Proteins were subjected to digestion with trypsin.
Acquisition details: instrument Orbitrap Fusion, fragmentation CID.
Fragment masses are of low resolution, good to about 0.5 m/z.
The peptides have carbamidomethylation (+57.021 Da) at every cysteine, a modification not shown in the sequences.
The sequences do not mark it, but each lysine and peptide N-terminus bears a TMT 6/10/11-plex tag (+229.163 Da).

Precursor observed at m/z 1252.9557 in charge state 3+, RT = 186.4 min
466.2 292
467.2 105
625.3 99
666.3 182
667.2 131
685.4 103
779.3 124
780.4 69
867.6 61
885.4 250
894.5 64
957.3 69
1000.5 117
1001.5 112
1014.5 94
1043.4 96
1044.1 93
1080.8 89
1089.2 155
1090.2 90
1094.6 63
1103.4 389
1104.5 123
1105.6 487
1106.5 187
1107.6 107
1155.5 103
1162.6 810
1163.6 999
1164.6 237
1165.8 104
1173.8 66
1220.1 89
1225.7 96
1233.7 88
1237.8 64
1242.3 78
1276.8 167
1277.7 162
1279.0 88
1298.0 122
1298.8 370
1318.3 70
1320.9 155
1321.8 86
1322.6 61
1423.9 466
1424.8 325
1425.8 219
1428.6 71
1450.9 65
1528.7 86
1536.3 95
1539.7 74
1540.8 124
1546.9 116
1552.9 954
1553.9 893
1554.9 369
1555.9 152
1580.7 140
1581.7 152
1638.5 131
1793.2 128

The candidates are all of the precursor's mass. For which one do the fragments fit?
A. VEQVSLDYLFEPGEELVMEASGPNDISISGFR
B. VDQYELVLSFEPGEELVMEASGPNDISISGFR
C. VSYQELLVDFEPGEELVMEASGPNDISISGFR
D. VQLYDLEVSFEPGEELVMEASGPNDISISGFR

Candidate A.

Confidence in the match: almost certain
Peak labels: [(466.2, "y4"), (467.2, "y4 13C"), (625.3, "y12^2+"), (666.3, "y6"), (685.4, "b4"), (779.3, "y7"), (780.4, "y7 13C"), (867.6, "b6-H2O"), (885.4, "b6"), (894.5, "y8"), (1000.5, "b7"), (1089.2, "b17^2+"), (1103.4, "y21^2+"), (1105.6, "y10"), (1106.5, "y10 13C"), (1162.6, "y11"), (1163.6, "b8"), (1164.6, "b8 13C"), (1276.8, "b9"), (1277.7, "b9 13C"), (1298.0, "y24^2+ or b21^2+"), (1320.9, "y13"), (1321.8, "y13 13C"), (1423.9, "b10"), (1424.8, "b10 13C"), (1552.9, "b11"), (1553.9, "b11 13C"), (1580.7, "y15")]